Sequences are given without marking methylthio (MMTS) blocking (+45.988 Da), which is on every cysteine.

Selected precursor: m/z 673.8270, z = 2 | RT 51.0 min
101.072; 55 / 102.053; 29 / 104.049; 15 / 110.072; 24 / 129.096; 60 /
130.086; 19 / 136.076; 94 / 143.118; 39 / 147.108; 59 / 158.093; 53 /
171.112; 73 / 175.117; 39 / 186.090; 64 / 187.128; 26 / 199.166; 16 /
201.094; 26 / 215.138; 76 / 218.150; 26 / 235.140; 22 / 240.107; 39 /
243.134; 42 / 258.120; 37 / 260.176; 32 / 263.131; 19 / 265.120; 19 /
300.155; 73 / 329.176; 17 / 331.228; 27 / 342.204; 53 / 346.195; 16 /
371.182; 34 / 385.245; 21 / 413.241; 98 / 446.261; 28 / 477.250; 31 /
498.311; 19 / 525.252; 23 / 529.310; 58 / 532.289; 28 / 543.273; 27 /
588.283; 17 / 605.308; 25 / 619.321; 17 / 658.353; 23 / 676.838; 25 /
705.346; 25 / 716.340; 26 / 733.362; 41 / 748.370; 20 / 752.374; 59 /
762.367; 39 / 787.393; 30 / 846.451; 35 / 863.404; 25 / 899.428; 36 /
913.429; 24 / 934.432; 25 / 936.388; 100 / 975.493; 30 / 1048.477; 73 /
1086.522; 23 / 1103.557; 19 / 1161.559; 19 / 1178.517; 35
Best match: NALNADETEIEK - 90%
Chemical formula: C55H91N15O24
Monoisotopic mass: 1345.6361 Da
Precursor mass error: +2.5 ppm
Explained intensity: 13%
Cleavages seen: 6 of 11
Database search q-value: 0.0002
Residues the ladder does not order: N1-A2, T8-K12
Matched peaks:
130.086,y1-NH3
158.093,a2
186.090,b2
619.321,y5
748.370,y6
863.404,y7
934.432,y8
1048.477,y9
1161.559,y10
Likely co-fragmented peptide: VAELCEEPKER (2+), giving b2 171.112, y1 175.117, b3 300.155, b4 413.241, y4 529.310, y5 658.353, y6 787.393, y7 936.388, y9 1178.517

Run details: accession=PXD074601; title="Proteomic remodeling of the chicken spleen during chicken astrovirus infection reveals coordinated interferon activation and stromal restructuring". The sample was obtained from Gallus gallus. Experimental condition: strain: specific-pathogen-free White Leghorn; material: spleen; time: 4 days post-infection. Enzyme: trypsin. Instrument for these spectra: Q Exactive.